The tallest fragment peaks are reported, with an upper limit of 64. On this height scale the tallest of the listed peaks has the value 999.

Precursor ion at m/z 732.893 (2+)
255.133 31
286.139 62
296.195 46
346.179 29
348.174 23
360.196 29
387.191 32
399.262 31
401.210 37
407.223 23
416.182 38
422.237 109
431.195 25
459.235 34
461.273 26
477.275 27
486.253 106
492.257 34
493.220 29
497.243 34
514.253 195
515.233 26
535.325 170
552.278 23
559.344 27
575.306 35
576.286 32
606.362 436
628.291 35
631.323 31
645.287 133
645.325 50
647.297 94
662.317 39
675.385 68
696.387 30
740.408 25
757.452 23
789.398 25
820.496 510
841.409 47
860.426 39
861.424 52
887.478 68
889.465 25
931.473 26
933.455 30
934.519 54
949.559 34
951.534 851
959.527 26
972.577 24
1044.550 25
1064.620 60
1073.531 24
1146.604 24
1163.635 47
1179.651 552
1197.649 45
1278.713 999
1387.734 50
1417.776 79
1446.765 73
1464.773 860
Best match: DAVDLMK(hib)ALQFK (probable)
Chemical formula: C66H109N15O20S | Monoisotopic mass: 1463.7694 Da | Bonds covered: 9 of 11 | From protein: Serine hydrolase BPHL (Bphl, Q8R164) | Residues: 120-131 | Species: Mus musculus | Measured neutral mass: 1463.771 Da | Order not shown by the fragments: Q10-K12
Fragment ions:
m/z 422.237: y3 +QFK
m/z 535.325: y4 +L
m/z 606.362: y5 +A
m/z 820.496: y6 +K(hib)
m/z 951.534: y7 +M
m/z 1064.620: y8 +L
m/z 1179.651: y9 +D
m/z 1278.713: y10 +V
m/z 675.385: y11^2 +A
m/z 286.139: b3 +DAV
m/z 514.253: b5 +DL
m/z 645.287: b6 +M
m/z 841.409: b7-H2O
m/z 486.253: a5
m/z 1464.773: precursor
m/z 346.179: internal-MK(hib)
m/z 399.262: internal-K(hib)AL

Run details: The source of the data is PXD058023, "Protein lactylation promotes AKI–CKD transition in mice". The material is from Mus musculus. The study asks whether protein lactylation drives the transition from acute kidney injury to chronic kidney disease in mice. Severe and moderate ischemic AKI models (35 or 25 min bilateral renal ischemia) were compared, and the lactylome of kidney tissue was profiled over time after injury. Recorded for this sample: material: kidney. Enzyme: trypsin. Spectra from timsTOF Pro. Multiply charged fragments may be listed at their singly charged m/z, since the data were charge-deconvoluted.